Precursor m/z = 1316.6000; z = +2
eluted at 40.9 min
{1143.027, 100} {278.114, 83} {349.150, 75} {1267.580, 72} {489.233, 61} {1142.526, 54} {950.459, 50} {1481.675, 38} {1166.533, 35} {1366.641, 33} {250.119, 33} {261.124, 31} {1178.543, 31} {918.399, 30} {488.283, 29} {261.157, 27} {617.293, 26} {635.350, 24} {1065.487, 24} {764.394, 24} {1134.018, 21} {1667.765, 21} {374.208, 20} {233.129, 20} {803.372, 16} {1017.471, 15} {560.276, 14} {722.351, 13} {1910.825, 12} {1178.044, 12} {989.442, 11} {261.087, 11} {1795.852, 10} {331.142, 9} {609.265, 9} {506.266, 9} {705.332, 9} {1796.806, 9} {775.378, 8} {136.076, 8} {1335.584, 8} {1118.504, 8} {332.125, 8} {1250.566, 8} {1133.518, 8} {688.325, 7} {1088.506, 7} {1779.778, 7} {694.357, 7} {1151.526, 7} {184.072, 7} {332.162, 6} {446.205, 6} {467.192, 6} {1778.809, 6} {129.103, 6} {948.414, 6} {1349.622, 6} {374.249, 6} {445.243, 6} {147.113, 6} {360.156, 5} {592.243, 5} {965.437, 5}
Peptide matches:
1. NYAPYLDQWDVTTDGEEFNLNK (confident)
Modifications: none
Formula: C118H166N28O41
Calculated monoisotopic mass: 2631.1765 Da
Explained intensity: 84%
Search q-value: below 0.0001
Protein match: TonB-dependent receptor plug (Celly_0665, F0RB98)
Location: 703-724
Organism: Cellulophaga lytica
Measured neutral mass: 2631.185 Da
Stretches of unproven order: N1-Y2, D7-Q8, G15-E16, N19-L20
Annotated peaks:
{1143.027, 100} [y19++ M+1] {278.114, 83} [b2+] {349.150, 75} [b3+] {1267.580, 72} [y11+] {489.233, 61} [int(PYLD)] {1142.526, 54} [y19++] {950.459, 50} [y8+] {1481.675, 38} [y13+] {1166.533, 35} [y10+] {1366.641, 33} [y12+] {250.119, 33} [a2+] {261.124, 31} [int(PY)] {1178.543, 31} [y20++ M+1] {918.399, 30} [?] {488.283, 29} [y4+] {261.157, 27} [y2+] {617.293, 26} [int(PYLDQ)] {635.350, 24} [y5+] {1065.487, 24} [y9+] {764.394, 24} [y6+] {1134.018, 21} [y19-NH3++] {1667.765, 21} [y14+] {374.208, 20} [int(PYL)] {233.129, 20} [int(PY-CO)] {803.372, 16} [int(PYLDQW)] {1017.471, 15} [?] {560.276, 14} [?] {722.351, 13} [b6+] {1910.825, 12} [?] {1178.044, 12} [y20++] {989.442, 11} [?] {261.087, 11} [b2-NH3+] {1795.852, 10} [?] {331.142, 9} [b3-H2O+] {609.265, 9} [b5+] {506.266, 9} [?] {705.332, 9} [b6-NH3+] {1796.806, 9} [?] {775.378, 8} [?] {136.076, 8} [imm. Y] {1335.584, 8} [?] {1118.504, 8} [?] {332.125, 8} [b3-NH3+] {1250.566, 8} [?] {1133.518, 8} [?] {688.325, 7} [?] {1088.506, 7} [?] {1779.778, 7} [?] {694.357, 7} [a6+] {1151.526, 7} [b9+] {184.072, 7} [?] {332.162, 6} [int(YAP)] {446.205, 6} [b4+] {467.192, 6} [?] {1778.809, 6} [?] {129.103, 6} [y1-H2O+] {948.414, 6} [b8-NH3+] {1349.622, 6} [y12-NH3+] {374.249, 6} [?] {445.243, 6} [int(APYL)] {147.113, 6} [y1+] {360.156, 5} [?] {592.243, 5} [b5-NH3+] {965.437, 5} [b8+]

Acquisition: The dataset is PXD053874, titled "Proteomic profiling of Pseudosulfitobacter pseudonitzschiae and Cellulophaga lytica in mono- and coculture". The study covers Cellulophaga lytica and Pseudosulfitobacter pseudonitzschiae. Sample details: material: cells from agar colonies; medium: RMAR agar (1.2% agar). The proteins were cleaved with trypsin. Mass spectrometer Orbitrap Exploris 480, fragmentation HCD.